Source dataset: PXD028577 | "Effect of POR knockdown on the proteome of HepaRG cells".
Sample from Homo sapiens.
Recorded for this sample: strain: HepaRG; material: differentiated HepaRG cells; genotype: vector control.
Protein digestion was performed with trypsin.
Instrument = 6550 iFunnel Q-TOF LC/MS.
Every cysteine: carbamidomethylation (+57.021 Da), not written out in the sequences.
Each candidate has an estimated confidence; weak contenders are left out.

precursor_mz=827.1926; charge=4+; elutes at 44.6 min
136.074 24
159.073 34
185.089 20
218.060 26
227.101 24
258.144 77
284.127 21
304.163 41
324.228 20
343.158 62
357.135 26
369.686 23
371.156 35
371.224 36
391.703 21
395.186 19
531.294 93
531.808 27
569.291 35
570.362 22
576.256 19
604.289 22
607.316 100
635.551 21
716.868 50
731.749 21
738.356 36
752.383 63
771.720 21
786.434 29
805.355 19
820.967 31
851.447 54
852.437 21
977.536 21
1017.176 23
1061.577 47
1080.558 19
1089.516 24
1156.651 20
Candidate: SAVLSEPVLFLKPSTAYAPEGSPILMPAYTR, probability 90%
Modifications: none; Elemental formula: C153H241N35O44S; Theoretical neutral mass: 3304.7417 Da; Error: -0.1 ppm; Backbone bonds with an ion: 8 of 30; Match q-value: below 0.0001; Organism: Homo sapiens; Precursor neutral mass: 3304.741 Da; Stretches of unproven order: S1-V3, S5-L11, K12-A16, Y17-S22, P23-I24, P27-R31
Peak labels:
Y immonium	136.074
internal-PS	185.089
internal-EP	227.101
b3+	258.144
y5++	304.163
internal-PIL	324.228
y6++	369.686
internal-PEGS	371.156
b4+	371.224
y9++	531.294
b6-H2O+	569.291
internal-PVLFL	570.362
y5+	607.316
y6+	738.356
b16++	820.967
y7+	851.447
b19-H2O++	977.536
y9+	1061.577
b11+	1156.651